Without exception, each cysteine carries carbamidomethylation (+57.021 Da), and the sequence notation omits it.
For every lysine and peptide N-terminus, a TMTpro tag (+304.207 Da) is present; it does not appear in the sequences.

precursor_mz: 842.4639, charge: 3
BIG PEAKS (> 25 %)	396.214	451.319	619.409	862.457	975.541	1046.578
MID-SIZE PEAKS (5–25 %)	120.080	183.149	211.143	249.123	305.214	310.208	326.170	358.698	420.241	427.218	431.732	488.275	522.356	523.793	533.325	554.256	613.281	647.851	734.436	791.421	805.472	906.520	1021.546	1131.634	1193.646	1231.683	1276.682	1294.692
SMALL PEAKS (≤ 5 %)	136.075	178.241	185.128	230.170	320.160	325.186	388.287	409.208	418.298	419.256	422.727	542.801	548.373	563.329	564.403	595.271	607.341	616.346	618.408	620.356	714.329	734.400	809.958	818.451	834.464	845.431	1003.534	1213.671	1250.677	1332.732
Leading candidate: DISNGALAFTPLDTADPAK (0.99)
Theoretical neutral mass: 2524.3670 Da
Share of listed intensity explained: 74%
Stretches of unproven order: P11-L12
Fragment matches: y1 +K = 451.319 | y2 +A = 522.356 | y3 +P = 619.409 | y3^2+ = 310.208 | y4 +D = 734.436 | y5 +A = 805.472 | y6 +T = 906.520 | y7 +D = 1021.546 | y9 +PL = 1231.683 | y9^2+ = 616.346 | y10 +T = 1332.732 | b1 +D = 420.241 | b2 +I = 533.325 | b3 +S = 620.356 | b4 +N = 734.400 | b5 +G = 791.421 | b6 +A = 862.457 | b7 +L = 975.541 | b8 +A = 1046.578 | b9 +F = 1193.646 | b10 +T = 1294.692 | y7-18 = 1003.534 | y9-18 = 1213.671 | y9-18^2+ = 607.341 | b6-17 = 845.431 | b10-18 = 1276.682 | a6 = 834.464 | int PL-28 = 183.149 | int AL = 185.128 | int PL = 211.143 | int FT = 249.123 | int AFT = 320.160 | int PLD = 326.170 | int TPLD = 427.218 | int PLDTAD = 613.281 | imm F = 120.080 | intact tag = 305.214

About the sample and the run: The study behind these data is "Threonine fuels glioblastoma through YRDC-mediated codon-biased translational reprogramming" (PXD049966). Biological source: Homo sapiens. Experimental condition: strain: GSC456; material: glioblastoma stem cells; health: glioblastoma; fraction: 04. The protein sample was treated with trypsin for digestion. MS/MS on Orbitrap Fusion Lumos, fragmentation by HCD.